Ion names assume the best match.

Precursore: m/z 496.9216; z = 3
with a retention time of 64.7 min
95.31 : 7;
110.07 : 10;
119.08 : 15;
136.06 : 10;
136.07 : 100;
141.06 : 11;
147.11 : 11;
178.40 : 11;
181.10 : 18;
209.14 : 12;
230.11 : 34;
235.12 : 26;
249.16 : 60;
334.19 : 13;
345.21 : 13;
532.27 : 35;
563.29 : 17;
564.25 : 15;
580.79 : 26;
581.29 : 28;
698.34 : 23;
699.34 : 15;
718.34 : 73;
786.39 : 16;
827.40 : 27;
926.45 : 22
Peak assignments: 147.11 (y1); 345.21 (y3); 827.40 (y7); 532.27 (y9(2+)); 580.79 (y10(2+)); 230.11 (b2); 563.29 (b5); 235.12 (int(PH)); 334.19 (int(VPH)); 110.07 (H immonium); 136.07 (Y immonium); 581.29 (y10(2+) isotope)
Sequence: TQVPHVYTMSPTK - almost certain, 99%
PTMs: none | Calculated monoisotopic mass: 1487.7442 Da | Precursor error: -0.9 ppm | Share of listed intensity explained: 53% | Backbone bonds with an ion: 7 of 12 | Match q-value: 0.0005 | Precursor neutral mass: 1487.743 Da | Stretches of unproven order: T1-Q2, Y7-S10, P11-T12

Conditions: Sample details: organism: Saccharomyces cerevisiae. Cleavage enzyme: trypsin. Spectra were acquired by HCD fragmentation.